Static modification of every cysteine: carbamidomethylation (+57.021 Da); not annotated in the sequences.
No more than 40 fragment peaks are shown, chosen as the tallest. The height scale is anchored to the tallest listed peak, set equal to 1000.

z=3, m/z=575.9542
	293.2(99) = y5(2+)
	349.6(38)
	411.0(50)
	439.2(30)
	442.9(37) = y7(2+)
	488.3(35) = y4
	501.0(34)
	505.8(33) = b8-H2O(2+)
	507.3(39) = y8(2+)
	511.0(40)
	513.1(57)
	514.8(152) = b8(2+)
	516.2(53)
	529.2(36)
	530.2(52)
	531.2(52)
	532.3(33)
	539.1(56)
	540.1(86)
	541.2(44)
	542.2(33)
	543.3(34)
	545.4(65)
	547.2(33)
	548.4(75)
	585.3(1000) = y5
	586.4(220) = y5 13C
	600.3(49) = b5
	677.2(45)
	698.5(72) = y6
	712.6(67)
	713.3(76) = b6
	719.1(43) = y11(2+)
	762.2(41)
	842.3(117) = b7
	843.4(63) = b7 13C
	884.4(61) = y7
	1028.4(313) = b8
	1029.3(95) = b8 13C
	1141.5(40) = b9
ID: N[Deamidated]SSYFIEWIPNNIK, high, 95%
Mods: deamidation on N1
Molecular formula: C81H116N18O24
Monoisotopic mass: 1724.8410 Da
Share of listed intensity explained: 71%
Bonds covered: 7 of 13
Observed mass: 1724.841 Da

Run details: The specimen is from Trypanosoma cruzi Dm28c. Sample conditions: strain: Dm28c; treatment: pull-down bait TcSub2. Peptides were generated by digestion with trypsin. Acquired on LTQ Orbitrap XL ETD. MS2 resolution: low (0.5 m/z tolerance).